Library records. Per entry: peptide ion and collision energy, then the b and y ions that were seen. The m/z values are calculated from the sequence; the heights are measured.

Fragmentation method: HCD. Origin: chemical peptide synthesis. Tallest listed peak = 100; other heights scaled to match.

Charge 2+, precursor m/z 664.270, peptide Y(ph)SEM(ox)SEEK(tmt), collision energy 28
331.069 36 b2
361.200 2 y4^2
376.276 60 y1
434.718 25 y5^2
460.112 17 b3
499.239 27 y6^2
505.318 76 y2
542.755 8 y7^2
607.147 41 b4
634.361 41 y3
694.179 5 b5
721.393 100 y4
823.222 6 b6
868.428 29 y5
952.264 7 b7
997.471 3 y6

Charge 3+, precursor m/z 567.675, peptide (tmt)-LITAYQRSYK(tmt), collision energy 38
343.254 69 b1
376.276 64 y1
391.740 10 y4^2
455.769 5 y5^2
456.338 44 b2
537.301 6 y6^2
538.327 28 b7^2
539.339 48 y2
557.386 52 b3
572.819 13 y7^2
581.843 6 b8^2
623.343 50 y8^2
626.371 95 y3
628.423 100 b4
663.374 3 b9^2
679.885 68 y9^2
791.486 35 b5
919.545 9 b6
1073.594 3 y6
1144.631 4 y7
1245.679 6 y8

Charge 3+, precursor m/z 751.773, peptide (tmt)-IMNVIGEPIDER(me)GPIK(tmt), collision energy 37
343.254 25 b1
376.276 14 y1
407.279 12 y5^2
471.800 100 y6^2
474.295 9 b2
489.360 3 y2
586.413 8 y3
588.338 18 b3
634.382 25 y9^2
643.434 27 y4
687.406 24 b4
727.414 13 y11^2
783.956 13 y12^2
800.490 13 b5
833.490 5 y13^2
857.512 9 b6
890.512 8 y14^2
939.521 3 b15^2
942.593 5 y6
956.032 15 y15^2
986.554 22 b7
1267.757 6 y9
1311.718 11 b10
1396.800 3 y10
1453.821 6 y11
1566.905 2 y12